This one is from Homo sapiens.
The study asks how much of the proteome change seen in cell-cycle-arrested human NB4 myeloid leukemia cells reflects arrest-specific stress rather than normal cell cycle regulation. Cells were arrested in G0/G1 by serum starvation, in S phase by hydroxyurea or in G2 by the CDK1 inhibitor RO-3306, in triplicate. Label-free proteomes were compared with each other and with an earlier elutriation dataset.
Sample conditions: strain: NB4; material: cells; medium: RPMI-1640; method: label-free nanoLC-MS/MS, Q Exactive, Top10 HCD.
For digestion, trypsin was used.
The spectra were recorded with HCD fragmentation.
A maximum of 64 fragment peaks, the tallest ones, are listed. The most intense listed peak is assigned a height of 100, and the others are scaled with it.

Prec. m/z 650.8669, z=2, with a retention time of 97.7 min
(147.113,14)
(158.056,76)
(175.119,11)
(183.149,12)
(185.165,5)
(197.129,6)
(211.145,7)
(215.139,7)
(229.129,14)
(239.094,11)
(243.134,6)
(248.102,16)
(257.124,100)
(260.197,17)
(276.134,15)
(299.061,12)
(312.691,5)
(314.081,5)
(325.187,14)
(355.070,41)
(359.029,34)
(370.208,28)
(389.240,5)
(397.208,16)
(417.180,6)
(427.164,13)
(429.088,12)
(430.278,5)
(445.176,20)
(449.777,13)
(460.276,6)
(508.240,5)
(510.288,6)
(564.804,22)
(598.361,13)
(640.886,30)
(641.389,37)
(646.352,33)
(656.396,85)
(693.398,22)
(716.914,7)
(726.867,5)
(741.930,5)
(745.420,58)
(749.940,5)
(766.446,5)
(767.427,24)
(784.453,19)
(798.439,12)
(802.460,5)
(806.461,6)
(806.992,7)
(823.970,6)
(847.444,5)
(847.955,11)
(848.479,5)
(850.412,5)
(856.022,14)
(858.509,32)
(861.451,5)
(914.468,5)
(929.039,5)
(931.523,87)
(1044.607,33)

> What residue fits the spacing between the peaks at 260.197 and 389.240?
The gap is 129.043, which matches glutamate (E), residue mass 129.043.

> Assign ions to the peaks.
ion	m/z
y1+ +K	147.11
y2+ +L	260.20
y3+ +E	389.24
y4+ +A	460.28
y6+ +PV	656.40
y7+ +Q	784.45
y8+ +F	931.52
y9+ +I	1044.61
b1+ +(carb)-N	158.06
b2+ +V	257.12
b3+ +I	370.21
y7-H2O+	766.45
y7-NH3+	767.43
a2+	229.13
internal-PV	197.13
internal-EL-CO	215.14
internal-EL	243.13
internal-FQ	276.13
internal-QPV	325.19
internal-PVAE	397.21
internal-PVAEL	510.29

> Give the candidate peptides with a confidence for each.
1. (carb)-NVIFQPVAELK [99%]

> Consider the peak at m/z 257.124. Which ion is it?
The signal at m/z 257.124 corresponds to b2+, namely the first 2 residues (NV), charge 1+.

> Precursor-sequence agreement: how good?
A theoretical m/z of 650.8666 puts the error at +0.4 ppm.

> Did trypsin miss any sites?
Count: 0.